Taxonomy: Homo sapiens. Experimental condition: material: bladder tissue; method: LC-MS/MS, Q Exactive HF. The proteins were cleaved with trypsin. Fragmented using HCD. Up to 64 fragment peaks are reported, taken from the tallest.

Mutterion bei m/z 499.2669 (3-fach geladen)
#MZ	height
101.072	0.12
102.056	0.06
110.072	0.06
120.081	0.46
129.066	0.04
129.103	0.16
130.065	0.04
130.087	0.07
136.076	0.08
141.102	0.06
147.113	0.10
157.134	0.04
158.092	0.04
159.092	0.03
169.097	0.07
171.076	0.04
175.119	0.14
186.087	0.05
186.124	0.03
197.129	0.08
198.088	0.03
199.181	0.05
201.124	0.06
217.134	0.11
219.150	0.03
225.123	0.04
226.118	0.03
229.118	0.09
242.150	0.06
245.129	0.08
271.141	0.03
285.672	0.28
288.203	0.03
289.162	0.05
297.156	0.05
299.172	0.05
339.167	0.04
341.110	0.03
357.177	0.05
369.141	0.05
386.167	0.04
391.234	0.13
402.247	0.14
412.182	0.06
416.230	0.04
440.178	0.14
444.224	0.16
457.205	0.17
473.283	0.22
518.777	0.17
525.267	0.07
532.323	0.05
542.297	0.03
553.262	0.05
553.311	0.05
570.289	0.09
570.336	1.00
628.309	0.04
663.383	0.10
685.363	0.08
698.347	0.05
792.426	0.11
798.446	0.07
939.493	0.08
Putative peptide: NGVN[Deamidated]ALQLDPALNR (50%); alternatively N[Deamidated]GVNALQLDPALNR (45%)
From protein: WD repeat-containing protein 48 (WDR48, Q8TAF3) | Position in protein: 31-44 | Precursor neutral mass: 1494.779 Da
Marked peaks for the first candidate:
101.07  imm. Q
141.10  internal PA-CO
158.09  y1-NH3
169.10  internal PA
175.12  y1
201.12  internal LD-CO
229.12  internal LD
242.15  internal LQ
271.14  b3
285.67  y5^2+
289.16  y2
299.17  internal ALN
357.18  internal QLD
369.14  b4-NH3
386.17  b4
402.25  y3
440.18  b5-NH3
457.21  b5
473.28  y4
542.30  a6
553.26  b6-NH3
553.31  y5-NH3
570.29  b6
570.34  y5
685.36  y6
698.35  b7
798.45  y7
Probably mixed in: QSVFPFESGKPFK/3 at m/z 499.93, with y1 147.11, y3 391.23, y6 663.38, y7 792.43, y8 939.49